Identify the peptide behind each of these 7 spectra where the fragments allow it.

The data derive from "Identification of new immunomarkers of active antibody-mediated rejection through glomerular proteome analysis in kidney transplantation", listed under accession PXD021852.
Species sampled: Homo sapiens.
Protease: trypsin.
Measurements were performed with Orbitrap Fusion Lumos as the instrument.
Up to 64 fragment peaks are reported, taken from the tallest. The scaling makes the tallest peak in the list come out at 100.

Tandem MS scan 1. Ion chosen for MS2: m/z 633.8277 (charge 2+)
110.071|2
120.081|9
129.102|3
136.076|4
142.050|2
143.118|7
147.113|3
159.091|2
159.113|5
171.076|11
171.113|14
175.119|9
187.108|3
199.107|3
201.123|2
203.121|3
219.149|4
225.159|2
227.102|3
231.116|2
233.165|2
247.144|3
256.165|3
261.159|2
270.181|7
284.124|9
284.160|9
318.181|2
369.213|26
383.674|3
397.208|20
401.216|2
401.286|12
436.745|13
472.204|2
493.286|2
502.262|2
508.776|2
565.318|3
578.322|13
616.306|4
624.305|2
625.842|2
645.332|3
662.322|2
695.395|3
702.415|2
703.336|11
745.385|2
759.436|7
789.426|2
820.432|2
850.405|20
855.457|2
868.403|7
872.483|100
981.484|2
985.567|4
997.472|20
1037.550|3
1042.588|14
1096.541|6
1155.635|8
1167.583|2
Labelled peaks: y1 (175.119); y3 (401.216); y4 (502.262); y5 (616.306); y6 (703.336); y7 (850.405); y8 (997.472); y9 (1096.541); y10 (1167.583); b2 (171.113); b3 (270.181); a2 (143.118); int(AVF) (318.181); imm F (120.081)
Peptide: VAVFFSNTPT(fo)R
Estimated probability: 85%
Next best: VAVFFSNT(fo)PTR (5%)
The peaks do not settle the modification site.

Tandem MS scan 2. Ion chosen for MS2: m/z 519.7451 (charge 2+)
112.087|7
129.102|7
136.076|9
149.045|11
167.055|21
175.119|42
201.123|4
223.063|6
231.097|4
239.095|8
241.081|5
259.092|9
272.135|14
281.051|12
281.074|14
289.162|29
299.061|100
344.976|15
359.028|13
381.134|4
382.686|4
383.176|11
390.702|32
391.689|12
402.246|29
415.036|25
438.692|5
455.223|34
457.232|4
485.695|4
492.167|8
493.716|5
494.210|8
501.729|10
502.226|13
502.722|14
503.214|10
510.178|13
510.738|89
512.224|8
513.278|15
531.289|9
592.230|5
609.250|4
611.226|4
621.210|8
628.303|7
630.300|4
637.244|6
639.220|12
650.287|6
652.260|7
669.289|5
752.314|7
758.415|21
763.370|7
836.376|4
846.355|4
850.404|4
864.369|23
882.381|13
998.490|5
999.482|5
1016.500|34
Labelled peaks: y1 (175.119); y2 (289.162); y3 (402.246); y4 (531.289); y6 (758.415); b2 (281.074); b5 (637.244); b7 (864.369); y2-NH3 (272.135); y4-H2O (513.278); y5-NH3 (628.303); b7-H2O (846.355); a5 (609.250); a7 (836.376); precursor-H2O(2+) (510.738); imm R-NH3 (112.087)
Peptide: EEINELNR + a sodium ion in place of a proton (+21.982 Da) (site open)
Estimated probability: 90%

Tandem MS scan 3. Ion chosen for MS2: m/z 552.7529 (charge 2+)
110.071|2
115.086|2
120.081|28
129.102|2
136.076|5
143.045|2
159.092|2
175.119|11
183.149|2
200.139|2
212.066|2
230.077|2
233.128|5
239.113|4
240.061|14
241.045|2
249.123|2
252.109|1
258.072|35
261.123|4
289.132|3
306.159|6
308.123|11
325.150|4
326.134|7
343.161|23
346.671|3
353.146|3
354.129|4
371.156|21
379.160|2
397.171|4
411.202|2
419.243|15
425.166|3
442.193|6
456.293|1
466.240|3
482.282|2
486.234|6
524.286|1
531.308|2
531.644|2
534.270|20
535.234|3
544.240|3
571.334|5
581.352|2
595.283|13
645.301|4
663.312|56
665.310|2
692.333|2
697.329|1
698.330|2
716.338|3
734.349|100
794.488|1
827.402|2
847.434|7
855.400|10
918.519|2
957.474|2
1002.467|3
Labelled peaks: y1 (175.119); y2 (306.159); y3 (419.243); y4 (534.270); y5 (663.312); y6 (734.349); y7 (847.434); b2 (258.072); b3 (371.156); b4 (442.193); y2-NH3 (289.132); y5-H2O (645.301); y6-H2O (716.338); b2-H2O (240.061); b2-NH3 (241.045); b3-H2O (353.146); b3-NH3 (354.129); b4-NH3 (425.166); a2 (230.077); a3 (343.161); precursor-NH3(2+) (544.240)
Peptide: (fo)-DNLAEDIMR
Estimated probability: 75%

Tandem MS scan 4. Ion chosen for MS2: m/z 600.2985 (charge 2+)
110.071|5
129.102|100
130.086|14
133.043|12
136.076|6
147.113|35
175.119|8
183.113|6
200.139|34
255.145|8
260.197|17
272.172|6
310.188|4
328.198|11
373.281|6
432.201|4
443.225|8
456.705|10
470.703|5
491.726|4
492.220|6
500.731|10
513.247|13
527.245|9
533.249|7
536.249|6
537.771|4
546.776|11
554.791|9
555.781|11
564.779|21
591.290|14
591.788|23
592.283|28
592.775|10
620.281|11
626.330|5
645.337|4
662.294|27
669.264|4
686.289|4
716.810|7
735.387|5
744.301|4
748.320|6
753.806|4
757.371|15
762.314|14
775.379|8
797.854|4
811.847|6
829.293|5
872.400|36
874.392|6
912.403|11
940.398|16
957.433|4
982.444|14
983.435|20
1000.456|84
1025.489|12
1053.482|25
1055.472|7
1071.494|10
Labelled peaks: no assignments
Peptide: no peptide assigned

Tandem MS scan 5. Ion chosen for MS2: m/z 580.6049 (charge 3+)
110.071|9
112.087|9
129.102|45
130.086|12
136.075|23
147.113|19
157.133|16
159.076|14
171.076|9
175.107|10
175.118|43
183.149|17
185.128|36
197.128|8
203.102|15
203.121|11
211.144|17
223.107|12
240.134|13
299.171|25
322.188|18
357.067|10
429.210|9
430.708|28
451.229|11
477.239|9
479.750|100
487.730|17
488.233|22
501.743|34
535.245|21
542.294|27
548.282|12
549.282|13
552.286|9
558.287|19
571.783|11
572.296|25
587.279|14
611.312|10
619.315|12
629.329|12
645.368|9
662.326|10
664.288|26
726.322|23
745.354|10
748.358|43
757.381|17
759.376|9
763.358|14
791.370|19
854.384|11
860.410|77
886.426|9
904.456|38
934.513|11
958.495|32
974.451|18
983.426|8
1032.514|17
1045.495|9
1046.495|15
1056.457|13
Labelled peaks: y1 (175.118); y2 (322.188); y3 (451.229); y5 (726.322); y6 (854.384); y7 (983.426); b4 (429.210); b5 (542.294); b6 (629.329); b7 (757.381); b8 (886.426); y5-CH4SO (662.326); b6-H2O (611.312); a2 (159.076); imm R-NH3 (112.087)
Peptide: DAK(cam)GISQEQM(ox)QEFR
Estimated probability: 60%
Next best: (cam)-DAKGISQEQM(ox)QEFR (10%)
The peaks do not settle the modification site.

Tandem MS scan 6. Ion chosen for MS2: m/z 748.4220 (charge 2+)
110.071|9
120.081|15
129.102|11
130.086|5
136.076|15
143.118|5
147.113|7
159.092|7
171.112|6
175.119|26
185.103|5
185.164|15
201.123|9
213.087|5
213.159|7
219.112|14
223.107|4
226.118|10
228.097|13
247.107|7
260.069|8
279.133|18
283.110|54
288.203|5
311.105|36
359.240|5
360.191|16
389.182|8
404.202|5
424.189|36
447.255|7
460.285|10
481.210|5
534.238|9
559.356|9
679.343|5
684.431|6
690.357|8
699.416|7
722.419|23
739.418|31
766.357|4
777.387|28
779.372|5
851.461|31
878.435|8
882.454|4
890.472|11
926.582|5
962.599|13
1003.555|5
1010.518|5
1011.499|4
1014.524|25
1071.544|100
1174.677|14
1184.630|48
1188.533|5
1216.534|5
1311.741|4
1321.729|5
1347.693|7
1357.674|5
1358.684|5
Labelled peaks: y1 (175.119); y2 (288.203); y8 (962.599); y10 (1174.677); y11 (1311.741); b1 (185.103); b4 (534.238); b11 (1321.729); precursor-H2O(2+) (739.418); imm H (110.071); imm Y (136.076)
Peptide: (fo)-RHPDYSVVLLLR
Estimated probability: 40%

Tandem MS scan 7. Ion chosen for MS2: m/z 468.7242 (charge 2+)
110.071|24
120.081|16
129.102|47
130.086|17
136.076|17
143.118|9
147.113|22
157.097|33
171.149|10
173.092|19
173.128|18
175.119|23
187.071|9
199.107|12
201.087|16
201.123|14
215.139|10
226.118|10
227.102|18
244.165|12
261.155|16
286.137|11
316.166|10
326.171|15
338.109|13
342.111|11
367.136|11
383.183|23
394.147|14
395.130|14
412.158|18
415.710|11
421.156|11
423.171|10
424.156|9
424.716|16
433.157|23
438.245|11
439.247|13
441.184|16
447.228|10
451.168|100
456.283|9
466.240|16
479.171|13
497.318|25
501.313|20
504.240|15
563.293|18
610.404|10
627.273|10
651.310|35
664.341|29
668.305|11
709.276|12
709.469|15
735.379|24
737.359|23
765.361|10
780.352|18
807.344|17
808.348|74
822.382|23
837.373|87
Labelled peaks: y1 (147.113); y2 (261.155); y5 (504.240); y6 (651.310); y7 (780.352); y8 (837.373); b2 (157.097); b3 (286.137); y1-NH3 (130.086); a2 (129.102); imm F (120.081)
Peptide: VGEFS(fo)GANK
Estimated probability: 85%